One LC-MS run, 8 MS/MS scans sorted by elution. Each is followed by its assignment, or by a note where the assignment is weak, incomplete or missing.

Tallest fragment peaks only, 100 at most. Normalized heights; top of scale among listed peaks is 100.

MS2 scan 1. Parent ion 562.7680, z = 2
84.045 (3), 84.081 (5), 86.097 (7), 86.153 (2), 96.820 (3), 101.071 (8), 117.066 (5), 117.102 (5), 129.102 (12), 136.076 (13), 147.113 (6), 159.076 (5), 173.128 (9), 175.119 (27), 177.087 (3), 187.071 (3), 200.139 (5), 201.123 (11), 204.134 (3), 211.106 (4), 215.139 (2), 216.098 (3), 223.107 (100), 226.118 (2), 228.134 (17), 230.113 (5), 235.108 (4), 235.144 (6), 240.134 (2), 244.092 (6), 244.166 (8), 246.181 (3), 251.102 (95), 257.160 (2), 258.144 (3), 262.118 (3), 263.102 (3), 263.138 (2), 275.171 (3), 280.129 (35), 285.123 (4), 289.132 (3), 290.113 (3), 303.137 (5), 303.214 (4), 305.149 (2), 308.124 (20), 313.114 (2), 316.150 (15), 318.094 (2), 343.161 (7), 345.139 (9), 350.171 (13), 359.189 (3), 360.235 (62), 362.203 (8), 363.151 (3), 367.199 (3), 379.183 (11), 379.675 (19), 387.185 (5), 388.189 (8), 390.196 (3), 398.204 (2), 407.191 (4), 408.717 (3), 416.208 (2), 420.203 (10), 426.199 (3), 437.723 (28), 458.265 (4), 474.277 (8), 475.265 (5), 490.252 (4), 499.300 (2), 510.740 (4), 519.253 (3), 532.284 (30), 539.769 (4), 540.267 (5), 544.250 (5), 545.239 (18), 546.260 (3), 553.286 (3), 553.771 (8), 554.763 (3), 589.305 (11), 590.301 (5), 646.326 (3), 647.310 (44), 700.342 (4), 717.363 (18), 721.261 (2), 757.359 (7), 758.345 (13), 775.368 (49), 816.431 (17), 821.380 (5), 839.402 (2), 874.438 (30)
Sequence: SYVQDGNK(+58.01)R 50%
Precursor neutral mass: 1123.521 Da
Assigned peaks: [(84.045, "immonium Q-17"), (101.071, "immonium Q"), (136.076, "immonium Y"), (175.119, "y1"), (200.139, "internal VQ-28"), (216.098, "internal QD-28"), (223.107, "a2"), (228.134, "internal VQ"), (235.144, "internal YV-28"), (244.092, "internal QD"), (251.102, "b2"), (263.138, "internal YV"), (343.161, "internal VQD"), (350.171, "b3"), (379.183, "y6-18^2"), (379.675, "y6-17^2"), (388.189, "y6^2"), (437.723, "y7^2"), (475.265, "y3"), (510.740, "y8-17^2"), (519.253, "y8^2"), (532.284, "y4"), (647.310, "y5"), (757.359, "y6-18"), (758.345, "y6-17"), (775.368, "y6"), (874.438, "y7")]

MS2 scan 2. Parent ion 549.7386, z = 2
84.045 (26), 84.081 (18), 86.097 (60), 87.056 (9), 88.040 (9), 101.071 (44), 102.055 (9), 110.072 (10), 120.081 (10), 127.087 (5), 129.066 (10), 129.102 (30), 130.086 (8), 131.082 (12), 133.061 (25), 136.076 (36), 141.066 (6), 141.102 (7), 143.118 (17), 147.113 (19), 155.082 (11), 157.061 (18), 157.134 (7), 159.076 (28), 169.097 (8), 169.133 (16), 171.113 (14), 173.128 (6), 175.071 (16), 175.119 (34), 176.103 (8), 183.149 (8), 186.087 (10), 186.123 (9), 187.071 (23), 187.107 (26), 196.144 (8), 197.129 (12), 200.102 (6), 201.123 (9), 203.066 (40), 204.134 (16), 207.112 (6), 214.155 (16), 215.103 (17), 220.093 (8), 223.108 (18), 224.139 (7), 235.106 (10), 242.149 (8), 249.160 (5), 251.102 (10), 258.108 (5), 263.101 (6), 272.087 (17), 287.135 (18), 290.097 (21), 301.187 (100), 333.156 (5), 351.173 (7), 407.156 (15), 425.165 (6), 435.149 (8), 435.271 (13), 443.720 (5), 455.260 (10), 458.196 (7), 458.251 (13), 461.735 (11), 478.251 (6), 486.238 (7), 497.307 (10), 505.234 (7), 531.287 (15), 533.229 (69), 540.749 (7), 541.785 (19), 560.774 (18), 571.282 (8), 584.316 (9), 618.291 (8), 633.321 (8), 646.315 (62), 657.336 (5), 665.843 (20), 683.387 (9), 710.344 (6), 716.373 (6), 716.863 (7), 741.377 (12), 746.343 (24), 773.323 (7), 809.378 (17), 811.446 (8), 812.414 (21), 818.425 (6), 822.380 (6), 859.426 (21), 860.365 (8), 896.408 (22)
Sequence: SDSYLGREN(+0.98)G 65%
Precursor neutral mass: 1097.463 Da
Assigned peaks: [(84.045, "immonium E-18"), (86.097, "immonium L/I"), (88.040, "immonium D"), (102.055, "immonium E"), (136.076, "immonium Y"), (175.071, "a2"), (203.066, "b2"), (272.087, "b3-18"), (290.097, "b3"), (435.149, "b4-18"), (458.196, "y4-18"), (533.229, "y5"), (646.315, "y6"), (809.378, "y7"), (896.408, "y8")]

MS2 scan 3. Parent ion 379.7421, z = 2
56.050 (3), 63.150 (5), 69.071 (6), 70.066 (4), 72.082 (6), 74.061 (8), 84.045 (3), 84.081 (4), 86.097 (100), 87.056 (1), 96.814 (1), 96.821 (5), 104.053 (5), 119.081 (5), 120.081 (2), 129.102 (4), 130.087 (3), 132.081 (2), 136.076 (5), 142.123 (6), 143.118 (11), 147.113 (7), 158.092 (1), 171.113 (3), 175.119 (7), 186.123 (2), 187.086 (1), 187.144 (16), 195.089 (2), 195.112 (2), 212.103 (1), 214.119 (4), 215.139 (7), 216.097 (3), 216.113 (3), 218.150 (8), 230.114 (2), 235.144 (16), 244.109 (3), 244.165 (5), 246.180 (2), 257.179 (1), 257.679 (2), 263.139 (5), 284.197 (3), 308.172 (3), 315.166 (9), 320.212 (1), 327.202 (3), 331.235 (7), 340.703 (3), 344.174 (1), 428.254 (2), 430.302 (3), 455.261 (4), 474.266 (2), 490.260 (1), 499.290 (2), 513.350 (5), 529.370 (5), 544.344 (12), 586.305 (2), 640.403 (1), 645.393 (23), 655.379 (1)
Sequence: ITNVLAK 99%
Elemental formula: C34H63N9O10; Matched intensity: 61%; Precursor neutral mass: 757.470 Da
Assigned peaks: [(72.082, "immonium V"), (74.061, "immonium T"), (84.081, "immonium K-17"), (86.097, "immonium L/I"), (87.056, "immonium N"), (129.102, "y1-18"), (130.087, "y1-17"), (147.113, "y1"), (186.123, "internal NV-28"), (187.144, "a2"), (214.119, "internal NV"), (215.139, "b2"), (216.097, "internal TN"), (218.150, "y2"), (284.197, "internal VLA"), (315.166, "internal TNV"), (327.202, "internal NVL"), (331.235, "y3"), (428.254, "b4"), (430.302, "y4"), (544.344, "y5"), (645.393, "y6")]

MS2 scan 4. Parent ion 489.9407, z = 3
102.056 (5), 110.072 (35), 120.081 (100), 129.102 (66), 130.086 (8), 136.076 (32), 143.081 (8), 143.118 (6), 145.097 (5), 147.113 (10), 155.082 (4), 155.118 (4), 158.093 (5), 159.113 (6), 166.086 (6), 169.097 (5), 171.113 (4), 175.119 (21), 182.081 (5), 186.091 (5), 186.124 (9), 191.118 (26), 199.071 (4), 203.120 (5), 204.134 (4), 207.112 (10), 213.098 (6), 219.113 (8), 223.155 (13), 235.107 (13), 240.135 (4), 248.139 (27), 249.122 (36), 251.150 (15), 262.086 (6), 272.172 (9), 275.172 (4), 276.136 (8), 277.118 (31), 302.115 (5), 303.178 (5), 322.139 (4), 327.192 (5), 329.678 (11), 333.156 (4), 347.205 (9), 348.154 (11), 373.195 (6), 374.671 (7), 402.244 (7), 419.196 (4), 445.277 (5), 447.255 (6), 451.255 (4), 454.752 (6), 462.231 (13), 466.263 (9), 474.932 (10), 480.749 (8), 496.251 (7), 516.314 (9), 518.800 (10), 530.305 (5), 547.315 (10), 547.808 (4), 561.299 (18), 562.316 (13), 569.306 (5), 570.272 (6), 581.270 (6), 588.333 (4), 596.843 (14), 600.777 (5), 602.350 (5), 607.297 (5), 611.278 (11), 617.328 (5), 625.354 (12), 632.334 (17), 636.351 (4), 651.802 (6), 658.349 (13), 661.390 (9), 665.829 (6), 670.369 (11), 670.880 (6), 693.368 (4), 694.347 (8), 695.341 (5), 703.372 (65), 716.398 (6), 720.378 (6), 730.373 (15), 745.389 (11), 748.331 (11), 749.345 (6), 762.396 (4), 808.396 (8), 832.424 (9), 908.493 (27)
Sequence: AFGVK(+57.02)PTGHAGLGAK 40%; else (+57.02)-AFGVKPTGHAGLGAK 20%
Precursor neutral mass: 1466.800 Da
Assigned peaks (first sequence): [(110.072, "immonium H"), (120.081, "immonium F"), (129.102, "y1-18"), (130.086, "y1-17"), (147.113, "y1"), (191.118, "a2"), (219.113, "b2"), (248.139, "a3"), (275.172, "y3"), (276.136, "b3"), (327.192, "y7^2"), (445.277, "y5"), (454.752, "y10^2"), (466.263, "y14^3"), (516.314, "y6"), (547.315, "y11^2"), (588.333, "y12-17^2"), (596.843, "y12^2"), (617.328, "b13-17^2"), (625.354, "y13^2"), (636.351, "y7-17"), (693.368, "y8-17"), (908.493, "y10")]

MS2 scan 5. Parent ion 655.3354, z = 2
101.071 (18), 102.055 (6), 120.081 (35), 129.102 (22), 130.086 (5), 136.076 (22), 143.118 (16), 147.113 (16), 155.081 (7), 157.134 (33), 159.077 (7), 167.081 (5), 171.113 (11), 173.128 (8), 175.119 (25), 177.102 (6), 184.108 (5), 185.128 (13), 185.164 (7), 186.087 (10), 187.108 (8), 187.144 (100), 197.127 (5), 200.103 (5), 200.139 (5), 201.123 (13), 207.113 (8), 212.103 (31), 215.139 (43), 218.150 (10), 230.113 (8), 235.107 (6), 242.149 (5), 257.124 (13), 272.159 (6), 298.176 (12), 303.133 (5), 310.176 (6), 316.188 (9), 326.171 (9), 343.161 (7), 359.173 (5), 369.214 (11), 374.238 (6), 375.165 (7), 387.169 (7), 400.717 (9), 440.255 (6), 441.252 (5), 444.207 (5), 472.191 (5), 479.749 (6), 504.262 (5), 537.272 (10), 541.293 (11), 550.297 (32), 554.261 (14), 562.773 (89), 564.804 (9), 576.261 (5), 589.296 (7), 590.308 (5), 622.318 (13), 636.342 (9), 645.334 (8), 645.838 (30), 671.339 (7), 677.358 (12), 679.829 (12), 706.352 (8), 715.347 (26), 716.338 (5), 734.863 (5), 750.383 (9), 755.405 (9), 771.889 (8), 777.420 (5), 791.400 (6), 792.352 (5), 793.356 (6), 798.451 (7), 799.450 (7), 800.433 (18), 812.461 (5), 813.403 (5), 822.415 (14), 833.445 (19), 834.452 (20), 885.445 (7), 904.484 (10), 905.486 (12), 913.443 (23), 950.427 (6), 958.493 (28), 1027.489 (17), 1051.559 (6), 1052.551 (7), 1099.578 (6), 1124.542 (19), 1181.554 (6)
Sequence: QGAFAGVSIQSSR picked at isotope +2 65%
Precursor neutral mass: 1308.656 Da (M+2 peak)
Assigned peaks: [(101.071, "a1"), (120.081, "immonium F"), (175.119, "y1"), (186.087, "b2"), (257.124, "b3"), (387.169, "b4-17"), (590.308, "y12^2"), (645.334, "precursor-18^2"), (645.838, "precursor-18^2 isotope"), (677.358, "y6"), (833.445, "y8"), (834.452, "y8 isotope"), (904.484, "y9"), (905.486, "y9 isotope"), (1051.559, "y10")]

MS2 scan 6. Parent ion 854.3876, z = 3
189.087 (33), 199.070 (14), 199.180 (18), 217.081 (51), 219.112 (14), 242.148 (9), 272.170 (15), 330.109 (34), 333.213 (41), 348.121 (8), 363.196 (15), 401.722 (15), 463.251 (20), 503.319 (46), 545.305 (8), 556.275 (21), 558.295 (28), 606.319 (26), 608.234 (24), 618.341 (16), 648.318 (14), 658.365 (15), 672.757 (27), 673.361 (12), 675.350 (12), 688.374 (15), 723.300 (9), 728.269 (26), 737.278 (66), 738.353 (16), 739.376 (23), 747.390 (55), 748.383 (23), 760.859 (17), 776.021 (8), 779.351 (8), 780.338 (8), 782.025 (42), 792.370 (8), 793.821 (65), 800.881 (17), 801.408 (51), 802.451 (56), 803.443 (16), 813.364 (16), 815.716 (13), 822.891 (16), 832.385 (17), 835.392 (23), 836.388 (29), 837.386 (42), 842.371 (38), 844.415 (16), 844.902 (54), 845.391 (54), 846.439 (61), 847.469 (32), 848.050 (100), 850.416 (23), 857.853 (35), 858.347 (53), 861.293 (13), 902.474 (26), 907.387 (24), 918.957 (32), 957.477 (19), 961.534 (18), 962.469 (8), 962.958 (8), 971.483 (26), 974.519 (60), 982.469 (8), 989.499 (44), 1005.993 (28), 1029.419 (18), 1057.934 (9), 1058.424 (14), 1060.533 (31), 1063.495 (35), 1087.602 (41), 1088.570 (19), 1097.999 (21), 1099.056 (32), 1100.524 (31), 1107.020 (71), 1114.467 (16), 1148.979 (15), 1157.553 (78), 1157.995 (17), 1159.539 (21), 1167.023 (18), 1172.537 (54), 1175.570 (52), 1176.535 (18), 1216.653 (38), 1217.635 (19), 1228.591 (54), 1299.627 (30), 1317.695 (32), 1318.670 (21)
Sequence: DTMSDSSHGSTHTELQVEDGISVK picked at isotope +1 99%
Elemental formula: C103H166N30O44S; Matched intensity: 47%; Precursor neutral mass: 2560.141 Da (M+1 peak)
Assigned peaks: [(189.087, "a2"), (199.070, "b2-18"), (217.081, "b2"), (242.148, "internal LQ"), (330.109, "b3-18"), (333.213, "y3"), (348.121, "b3"), (503.319, "y5"), (618.341, "y6"), (672.757, "b13^2"), (728.269, "b14-18^2"), (737.278, "b14^2"), (738.353, "y21^3"), (747.390, "y7"), (782.025, "y22^3"), (793.821, "b15^2"), (815.716, "y23^3"), (848.050, "precursor-18^3"), (850.416, "y16^2"), (857.853, "b16^2"), (858.347, "b16^2 isotope"), (861.293, "b8"), (907.387, "b17^2"), (918.957, "y17^2"), (957.477, "y9-17"), (962.469, "y18^2"), (974.519, "y9"), (1005.993, "y19^2"), (1029.419, "b19^2"), (1057.934, "b20^2"), (1063.495, "y20^2"), (1087.602, "y10"), (1097.999, "y21-18^2"), (1107.020, "y21^2"), (1114.467, "b21^2"), (1148.979, "b22-18^2"), (1157.995, "b22^2"), (1172.537, "y22^2"), (1216.653, "y11"), (1317.695, "y12")]

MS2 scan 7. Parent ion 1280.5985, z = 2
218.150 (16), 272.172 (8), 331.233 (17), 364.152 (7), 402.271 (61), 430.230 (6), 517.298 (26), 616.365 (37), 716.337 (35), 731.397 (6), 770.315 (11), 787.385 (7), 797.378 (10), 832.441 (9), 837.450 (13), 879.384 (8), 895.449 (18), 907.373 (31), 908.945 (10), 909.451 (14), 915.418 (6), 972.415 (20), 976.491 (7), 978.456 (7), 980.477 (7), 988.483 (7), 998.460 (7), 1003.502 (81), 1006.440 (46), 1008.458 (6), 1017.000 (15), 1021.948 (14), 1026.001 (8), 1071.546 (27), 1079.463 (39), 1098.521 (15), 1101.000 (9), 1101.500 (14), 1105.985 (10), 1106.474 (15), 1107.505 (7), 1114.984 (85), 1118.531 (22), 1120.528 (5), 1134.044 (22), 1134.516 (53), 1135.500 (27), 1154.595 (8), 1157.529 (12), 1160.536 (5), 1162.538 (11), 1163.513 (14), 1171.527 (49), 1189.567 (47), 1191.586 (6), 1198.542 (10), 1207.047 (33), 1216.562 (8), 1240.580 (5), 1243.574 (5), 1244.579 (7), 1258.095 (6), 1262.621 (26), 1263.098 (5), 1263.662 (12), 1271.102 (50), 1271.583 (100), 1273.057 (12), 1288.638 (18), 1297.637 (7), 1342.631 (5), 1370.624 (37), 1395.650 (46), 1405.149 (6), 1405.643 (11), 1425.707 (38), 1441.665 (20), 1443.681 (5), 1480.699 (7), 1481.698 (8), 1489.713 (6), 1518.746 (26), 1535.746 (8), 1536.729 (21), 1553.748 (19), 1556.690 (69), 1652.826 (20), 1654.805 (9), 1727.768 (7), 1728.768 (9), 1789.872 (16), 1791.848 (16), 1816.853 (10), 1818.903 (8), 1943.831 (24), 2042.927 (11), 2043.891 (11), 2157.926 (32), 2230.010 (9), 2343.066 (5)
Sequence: YEAYGWHVQHVADGNTDVDAIAK picked at isotope +1 99%
Elemental formula: C114H163N31O37; Matched intensity: 62%; Precursor neutral mass: 2559.182 Da (M+1 peak)
Assigned peaks: [(218.150, "y2"), (331.233, "y3"), (364.152, "b3"), (402.271, "y4"), (517.298, "y5"), (616.365, "y6"), (731.397, "y7"), (770.315, "b6"), (832.441, "y8"), (879.384, "a7"), (895.449, "y17^2"), (907.373, "b7"), (972.415, "b17^2"), (988.483, "y18^2"), (1003.502, "y10"), (1006.440, "b8"), (1017.000, "y19^2"), (1021.948, "b18^2"), (1079.463, "b19^2"), (1098.521, "y20^2"), (1101.500, "y11-17"), (1105.985, "b20-18^2"), (1106.474, "b20-17^2"), (1114.984, "b20^2"), (1118.531, "y11"), (1134.044, "y21^2"), (1171.527, "b21^2"), (1189.567, "y12"), (1198.542, "b22-17^2"), (1207.047, "b22^2"), (1271.102, "precursor-18^2"), (1288.638, "y13"), (1342.631, "a11"), (1370.624, "b11"), (1425.707, "y14"), (1441.665, "b12"), (1535.746, "y15-18"), (1536.729, "y15-17"), (1553.748, "y15"), (1556.690, "b13"), (1652.826, "y16"), (1727.768, "b15"), (1728.768, "b15 isotope"), (1789.872, "y17"), (1943.831, "b17"), (2157.926, "b19")]

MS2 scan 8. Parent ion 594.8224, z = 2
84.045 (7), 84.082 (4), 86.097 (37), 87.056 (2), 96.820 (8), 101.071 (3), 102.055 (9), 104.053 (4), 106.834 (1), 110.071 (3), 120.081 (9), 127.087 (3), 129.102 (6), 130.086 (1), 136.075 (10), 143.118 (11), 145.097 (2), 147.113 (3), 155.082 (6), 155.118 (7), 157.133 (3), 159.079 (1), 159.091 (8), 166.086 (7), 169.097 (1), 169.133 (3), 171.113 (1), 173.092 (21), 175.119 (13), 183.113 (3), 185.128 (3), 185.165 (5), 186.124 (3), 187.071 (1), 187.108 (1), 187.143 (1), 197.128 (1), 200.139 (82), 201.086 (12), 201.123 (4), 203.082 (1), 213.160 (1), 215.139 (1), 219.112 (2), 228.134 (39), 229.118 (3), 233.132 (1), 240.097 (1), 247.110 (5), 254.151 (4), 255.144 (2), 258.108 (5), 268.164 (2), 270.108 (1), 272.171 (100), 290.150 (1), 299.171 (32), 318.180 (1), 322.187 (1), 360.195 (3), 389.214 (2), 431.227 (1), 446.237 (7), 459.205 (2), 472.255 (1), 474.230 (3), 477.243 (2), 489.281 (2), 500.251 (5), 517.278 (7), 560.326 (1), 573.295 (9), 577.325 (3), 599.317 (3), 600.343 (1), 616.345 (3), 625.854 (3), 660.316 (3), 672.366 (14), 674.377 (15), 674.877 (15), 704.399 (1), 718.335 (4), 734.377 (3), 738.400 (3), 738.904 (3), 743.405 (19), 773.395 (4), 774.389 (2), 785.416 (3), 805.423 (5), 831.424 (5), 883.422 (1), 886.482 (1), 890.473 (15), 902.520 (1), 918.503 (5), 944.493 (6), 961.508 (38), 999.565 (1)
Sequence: (+57.02)-GIAFAVVSDPR 55%
Precursor neutral mass: 1187.630 Da
Assigned peaks: [(86.097, "immonium L/I"), (87.056, "a1"), (120.081, "immonium F"), (143.118, "internal AV-28"), (157.133, "internal IA-28"), (169.097, "internal VS-18"), (171.113, "internal AV"), (175.119, "y1"), (185.128, "internal IA"), (187.108, "internal VS"), (200.139, "a2"), (219.112, "internal AF"), (228.134, "b2"), (255.144, "y2-17"), (272.171, "y2"), (290.150, "internal AFA"), (299.171, "b3"), (318.180, "internal FAV"), (446.237, "b4"), (472.255, "y9-18^2"), (474.230, "y4"), (489.281, "a5"), (517.278, "b5"), (573.295, "y5"), (616.345, "b6"), (672.366, "y6"), (743.405, "y7"), (890.473, "y8"), (961.508, "y9")]

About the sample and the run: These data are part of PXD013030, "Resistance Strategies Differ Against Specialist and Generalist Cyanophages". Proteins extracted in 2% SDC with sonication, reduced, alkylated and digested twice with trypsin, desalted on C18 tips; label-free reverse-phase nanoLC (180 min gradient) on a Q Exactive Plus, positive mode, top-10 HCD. Experimental condition: organism: Synechococcus; treatment: uninfected. The sample was digested using trypsin. Fragmentation mode: HCD.